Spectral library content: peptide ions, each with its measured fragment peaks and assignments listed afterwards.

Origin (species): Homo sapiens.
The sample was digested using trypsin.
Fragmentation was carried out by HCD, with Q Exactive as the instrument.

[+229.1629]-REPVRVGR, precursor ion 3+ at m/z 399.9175
MZ 136.076 INT 0.081
MZ 157.108 INT 0.092 (y1-H2O)
MZ 158.092 INT 0.269 (y1-NH3)
MZ 167.092 INT 0.069
MZ 170.121 INT 0.291
MZ 173.150 INT 0.069
MZ 175.119 INT 0.708 (y1)
MZ 184.118 INT 0.092
MZ 188.159 INT 0.080
MZ 193.639 INT 0.106 (b1^2+)
MZ 227.142 INT 0.195
MZ 229.186 INT 0.094
MZ 230.170 INT 0.970 (tag ion)
MZ 232.140 INT 0.202 (y2)
MZ 233.652 INT 0.212
MZ 236.147 INT 0.068
MZ 244.163 INT 0.536
MZ 247.197 INT 0.493
MZ 248.180 INT 0.712
MZ 262.050 INT 0.072
MZ 262.162 INT 0.070
MZ 275.171 INT 0.258
MZ 284.175 INT 0.073
MZ 288.203 INT 0.069
MZ 294.155 INT 0.298
MZ 295.164 INT 0.377
MZ 331.209 INT 0.242 (y3)
MZ 339.234 INT 0.148
MZ 342.219 INT 0.740 (y6^2+)
MZ 344.249 INT 0.242
MZ 357.218 INT 0.075
MZ 359.213 INT 0.097
MZ 359.240 INT 0.104
MZ 364.734 INT 0.077
MZ 367.229 INT 0.423
MZ 369.244 INT 0.080
MZ 376.275 INT 0.267
MZ 379.906 INT 0.289
MZ 380.568 INT 0.091
MZ 385.909 INT 0.417
MZ 386.271 INT 0.216 (b1)
MZ 388.566 INT 0.082
MZ 394.241 INT 1.000 (p-NH3^3+)
MZ 402.254 INT 0.100
MZ 413.261 INT 0.166
MZ 425.759 INT 0.109 (b5-NH3^2+)
MZ 453.255 INT 0.082
MZ 461.294 INT 0.080
MZ 470.284 INT 0.277 (y4-NH3)
MZ 473.329 INT 0.182
MZ 487.319 INT 0.074
MZ 488.283 INT 0.088
MZ 498.288 INT 0.484 (b2-NH3)
MZ 503.266 INT 0.212
MZ 511.799 INT 0.077
MZ 512.808 INT 0.265
MZ 513.302 INT 0.101
MZ 520.310 INT 0.073
MZ 521.321 INT 0.178
MZ 527.331 INT 0.209
MZ 569.353 INT 0.094 (y5-NH3)
MZ 617.324 INT 0.213
MZ 666.406 INT 0.192 (y6-NH3)
MZ 683.428 INT 0.067 (y6)
Confidence in the match: near certain

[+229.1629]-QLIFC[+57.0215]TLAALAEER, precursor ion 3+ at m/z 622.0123
MZ 120.081 INT 0.402 (F immonium)
MZ 125.071 INT 0.023
MZ 133.043 INT 0.084 (C(cam) immonium)
MZ 143.082 INT 0.023 (internal AA)
MZ 153.066 INT 0.036
MZ 157.134 INT 0.060 (internal LA-CO)
MZ 158.093 INT 0.074 (y1-NH3)
MZ 165.102 INT 0.050
MZ 171.077 INT 0.042
MZ 173.092 INT 0.022 (internal AE-CO)
MZ 175.119 INT 0.219 (y1)
MZ 185.129 INT 0.096 (internal LA)
MZ 187.144 INT 0.058 (internal TL-CO)
MZ 189.102 INT 0.023
MZ 201.087 INT 0.046 (internal AE)
MZ 215.139 INT 0.030 (internal TL)
MZ 217.097 INT 0.065
MZ 230.170 INT 0.067 (tag ion)
MZ 238.155 INT 0.047
MZ 256.166 INT 0.092 (internal LAA)
MZ 269.125 INT 0.055
MZ 278.705 INT 0.087
MZ 286.177 INT 0.023 (internal TLA)
MZ 287.135 INT 0.072 (y2-NH3)
MZ 292.702 INT 0.078
MZ 300.135 INT 0.049
MZ 304.162 INT 0.277 (y2)
MZ 327.203 INT 0.023 (internal AALA)
MZ 330.234 INT 0.055 (a1)
MZ 358.229 INT 0.357 (b1)
MZ 366.237 INT 0.046
MZ 398.168 INT 0.062
MZ 400.747 INT 0.046
MZ 416.177 INT 0.024 (y3-NH3)
MZ 433.204 INT 0.075 (y3)
MZ 442.265 INT 0.034
MZ 443.318 INT 0.091 (a2)
MZ 451.271 INT 0.049
MZ 469.204 INT 0.022
MZ 470.306 INT 0.022
MZ 471.313 INT 0.773 (b2)
MZ 484.810 INT 0.046
MZ 487.215 INT 0.035 (y4-NH3)
MZ 504.242 INT 0.226 (y4)
MZ 556.403 INT 0.076 (a3)
MZ 583.392 INT 0.034
MZ 584.397 INT 1.000 (b3)
MZ 617.326 INT 0.216 (y5)
MZ 688.363 INT 0.341 (y6)
MZ 703.471 INT 0.043 (a4)
MZ 731.466 INT 0.343 (b4)
MZ 742.375 INT 0.024 (y7-NH3)
MZ 759.400 INT 0.501 (y7)
MZ 800.487 INT 0.152
MZ 863.500 INT 0.043 (a5)
MZ 872.484 INT 0.104 (y8)
MZ 883.524 INT 0.024
MZ 891.497 INT 0.120 (b5)
MZ 901.537 INT 0.028
MZ 948.518 INT 0.044
MZ 964.547 INT 0.038 (a6)
MZ 973.532 INT 0.088 (y9)
MZ 974.534 INT 0.206 (b6-H2O)
MZ 992.545 INT 0.150 (b6)
Confidence in the match: near certain

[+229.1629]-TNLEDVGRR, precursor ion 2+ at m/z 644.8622
MZ 123.565 INT 0.027
MZ 155.094 INT 0.034
MZ 157.663 INT 0.032
MZ 158.092 INT 0.094 (y1-NH3)
MZ 173.149 INT 0.038
MZ 175.119 INT 1.000 (y1)
MZ 178.250 INT 0.033
MZ 188.159 INT 0.041
MZ 200.860 INT 0.038
MZ 201.097 INT 0.038
MZ 215.452 INT 0.048
MZ 227.137 INT 0.041
MZ 230.170 INT 0.527 (tag ion)
MZ 248.180 INT 0.080
MZ 253.854 INT 0.047
MZ 274.155 INT 0.043
MZ 303.935 INT 0.046
MZ 306.119 INT 0.053
MZ 330.812 INT 0.043
MZ 331.209 INT 0.062
MZ 331.220 INT 0.088 (b1)
MZ 358.882 INT 0.053
MZ 427.277 INT 0.106
MZ 445.260 INT 0.299 (b2)
MZ 470.283 INT 0.204 (y4-NH3)
MZ 471.764 INT 0.052
MZ 487.309 INT 0.097 (y4)
MZ 530.351 INT 0.105 (a3)
MZ 545.130 INT 0.061
MZ 557.804 INT 0.068 (b8^2+)
MZ 558.341 INT 0.104 (b3)
MZ 566.313 INT 0.072
MZ 566.811 INT 0.656
MZ 614.846 INT 0.399
MZ 635.852 INT 0.208 (p-H2O^2+)
MZ 636.352 INT 0.253 (p-NH3^2+)
MZ 659.393 INT 0.069 (a4)
MZ 687.385 INT 0.190 (b4)
MZ 802.411 INT 0.877 (b5)
MZ 909.597 INT 0.074
MZ 958.492 INT 0.071 (b7)
MZ 1074.563 INT 0.075
MZ 1114.565 INT 0.100
Confidence in the match: near certain

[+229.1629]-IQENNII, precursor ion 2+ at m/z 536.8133
MZ 120.081 INT 0.380
MZ 132.102 INT 0.042 (y1)
MZ 149.045 INT 0.114
MZ 158.092 INT 0.036
MZ 167.055 INT 0.279
MZ 173.149 INT 0.032
MZ 175.119 INT 0.097
MZ 177.102 INT 0.069
MZ 183.113 INT 0.040
MZ 184.072 INT 0.042
MZ 200.139 INT 0.044
MZ 212.067 INT 0.068
MZ 223.064 INT 0.052
MZ 225.043 INT 0.059
MZ 226.082 INT 0.082
MZ 230.170 INT 0.505 (tag ion)
MZ 231.113 INT 0.087
MZ 236.160 INT 0.032
MZ 239.095 INT 0.083
MZ 241.082 INT 0.049
MZ 246.156 INT 0.079
MZ 248.181 INT 0.639
MZ 259.107 INT 0.047
MZ 281.050 INT 0.091
MZ 299.062 INT 1.000
MZ 315.259 INT 0.273 (a1)
MZ 323.099 INT 0.156
MZ 335.191 INT 0.032
MZ 343.254 INT 0.827 (b1)
MZ 344.976 INT 0.182
MZ 357.210 INT 0.138
MZ 359.028 INT 0.119
MZ 360.280 INT 0.094
MZ 365.238 INT 0.046
MZ 365.690 INT 0.037
MZ 375.198 INT 0.036
MZ 376.276 INT 0.091
MZ 383.208 INT 0.031
MZ 388.691 INT 0.042
MZ 391.161 INT 0.043
MZ 397.205 INT 0.033
MZ 397.696 INT 0.053
MZ 406.211 INT 0.146
MZ 414.723 INT 0.044
MZ 415.037 INT 0.107
MZ 434.130 INT 0.133
MZ 436.783 INT 0.051
MZ 443.318 INT 0.069 (a2)
MZ 454.287 INT 0.030 (b2-NH3)
MZ 471.313 INT 0.781 (b2)
MZ 504.242 INT 0.058
MZ 572.360 INT 0.140 (a3)
MZ 583.329 INT 0.040 (b3-NH3)
MZ 600.355 INT 0.503 (b3)
MZ 617.383 INT 0.059
MZ 641.300 INT 0.035
MZ 686.403 INT 0.138 (a4)
MZ 713.408 INT 0.036
MZ 714.399 INT 0.699 (b4)
MZ 783.419 INT 0.146
MZ 800.446 INT 0.398 (a5)
MZ 811.414 INT 0.153 (b5-NH3)
MZ 827.439 INT 0.036
MZ 828.442 INT 0.919 (b5)
Confidence in the match: near certain